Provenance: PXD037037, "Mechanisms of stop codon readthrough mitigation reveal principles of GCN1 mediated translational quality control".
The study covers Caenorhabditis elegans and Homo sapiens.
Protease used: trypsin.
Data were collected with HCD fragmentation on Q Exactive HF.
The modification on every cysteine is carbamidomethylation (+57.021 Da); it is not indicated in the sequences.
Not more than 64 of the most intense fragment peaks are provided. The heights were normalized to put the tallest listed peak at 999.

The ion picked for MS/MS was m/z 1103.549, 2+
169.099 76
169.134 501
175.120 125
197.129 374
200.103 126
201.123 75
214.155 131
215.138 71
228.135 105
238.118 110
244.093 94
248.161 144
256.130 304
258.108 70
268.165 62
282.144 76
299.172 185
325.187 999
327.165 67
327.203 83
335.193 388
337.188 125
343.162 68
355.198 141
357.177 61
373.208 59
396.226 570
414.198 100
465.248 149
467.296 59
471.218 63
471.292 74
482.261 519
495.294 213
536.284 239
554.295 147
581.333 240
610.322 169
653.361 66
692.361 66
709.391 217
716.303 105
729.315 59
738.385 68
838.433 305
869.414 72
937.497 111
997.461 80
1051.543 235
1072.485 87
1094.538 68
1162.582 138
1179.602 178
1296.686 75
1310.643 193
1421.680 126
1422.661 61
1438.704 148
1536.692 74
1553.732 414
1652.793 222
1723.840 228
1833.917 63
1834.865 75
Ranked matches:
- SAPVQAVDQMQNVEQVFSTK | 0.99
PTMs: none; Chemical formula: C94H152N26O33S; Explained intensity: 87%; Backbone bonds with an ion: 16 of 19; Order not shown by the fragments: S1-P3, T19-K20
Identified fragments:
169.10	int. AP
169.13	int. PV-28
197.13	int. PV
200.10	int. QA
228.14	a3
238.12	b3-18
244.09	int. DQ
248.16	y2
256.13	b3
258.11	int. EQ
268.17	int. APV
299.17	int. VQA
325.19	int. PVQ
327.20	a4
335.19	y3
337.19	b4-18
343.16	int. VDQ
355.20	b4
357.18	int. VEQ
396.23	int. APVQ
414.20	int. QAVD
465.25	b5-18
471.22	int. QNVE
482.26	y4
495.29	int. PVQAV
536.28	b6-18
554.30	b6
581.33	y5
610.32	int. PVQAVD
653.36	b7
692.36	y6-17
709.39	y6
838.43	y7
937.50	y8
1051.54	y9
1094.54	prec-18^2+
1162.58	y10-17
1179.60	y10
1310.64	y11
1421.68	y12-17
1438.70	y12
1536.69	y13-17
1553.73	y13
1652.79	y14
1723.84	y15
1834.87	y16-17